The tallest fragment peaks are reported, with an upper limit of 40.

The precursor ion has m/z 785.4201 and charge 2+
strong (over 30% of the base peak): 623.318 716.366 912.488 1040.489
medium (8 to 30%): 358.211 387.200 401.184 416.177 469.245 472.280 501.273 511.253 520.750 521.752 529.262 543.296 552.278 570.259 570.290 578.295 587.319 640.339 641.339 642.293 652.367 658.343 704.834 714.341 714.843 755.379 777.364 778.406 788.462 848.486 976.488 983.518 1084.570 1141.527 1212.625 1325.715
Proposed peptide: SR(cit)LQTAPVPM(ox)PDLK
Confidence: 80%
Next best: SR(cit)LQTAPVP(ox)MPDLK 10%
The fragments leave the site open.
Organism: Homo sapiens | Observed mass: 1568.826 Da
Fragment matches, taking the likeliest candidate: y4 at 472.280, y6 at 716.366, y8 at 912.488, y9 at 983.518, y10 at 1084.570, y11 at 1212.625, y12 at 1325.715, b3 at 358.211, b5 at 587.319, b6 at 658.343, y6-CH4SO at 652.367, y8-CH4SO at 848.486, b4-NH3 at 469.245, b5-NH3 at 570.290, b6-H2O at 640.339, PM(ox)PDL internal at 570.259

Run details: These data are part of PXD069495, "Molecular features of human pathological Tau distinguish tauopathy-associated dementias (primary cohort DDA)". Material from Homo sapiens was analysed. Recorded for this sample: material: cerebral cortex; clinical group: chronic traumatic encephalopathy; extract: sarkosyl-insoluble fraction. Digested with trypsin. The peptides were measured on timsTOF Pro.